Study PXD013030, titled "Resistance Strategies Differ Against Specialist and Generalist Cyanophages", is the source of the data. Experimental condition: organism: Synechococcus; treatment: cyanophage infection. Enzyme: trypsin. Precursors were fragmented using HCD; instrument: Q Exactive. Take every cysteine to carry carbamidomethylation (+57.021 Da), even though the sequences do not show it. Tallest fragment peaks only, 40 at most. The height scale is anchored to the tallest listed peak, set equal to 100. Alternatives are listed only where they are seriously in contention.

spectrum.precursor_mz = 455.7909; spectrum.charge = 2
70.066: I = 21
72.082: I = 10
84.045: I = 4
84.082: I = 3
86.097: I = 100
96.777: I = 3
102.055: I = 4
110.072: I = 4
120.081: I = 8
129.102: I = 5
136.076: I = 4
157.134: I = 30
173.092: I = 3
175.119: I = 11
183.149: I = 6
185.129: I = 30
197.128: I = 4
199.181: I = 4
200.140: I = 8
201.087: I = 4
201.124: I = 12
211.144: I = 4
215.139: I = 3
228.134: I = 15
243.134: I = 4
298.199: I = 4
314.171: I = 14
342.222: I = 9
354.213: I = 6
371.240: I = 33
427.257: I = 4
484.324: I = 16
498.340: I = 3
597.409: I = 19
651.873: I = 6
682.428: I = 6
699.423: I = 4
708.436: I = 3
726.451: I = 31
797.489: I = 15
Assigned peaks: 175.119: y1+ +R, 371.240: y3+ +PV, 484.324: y4+ +I, 597.409: y5+ +L, 726.451: y6+ +E, 797.489: y7+ +A, 185.129: b2+ +LA, 314.171: b3+ +E, 427.257: b4+ +L, 354.213: y3-NH3+, 708.436: y6-H2O+, 157.134: a2+, 173.092: internal AE-CO, 183.149: internal IP-CO, 197.128: internal PV, 201.087: internal AE, 211.144: internal IP, 215.139: internal EL-CO, 243.134: internal EL, 70.066: Imm-P, 72.082: Imm-V, 84.045: Imm-E-H2O, 86.097: Imm-L/I, 102.055: Imm-E
Candidate peptides:
#1 LAELIPVR | 99%
Monoisotopic mass: 909.5648 Da; Intensity explained: 79%; Bonds covered: 6 of 7; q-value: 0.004; Peptide ends: one end was not made by the enzyme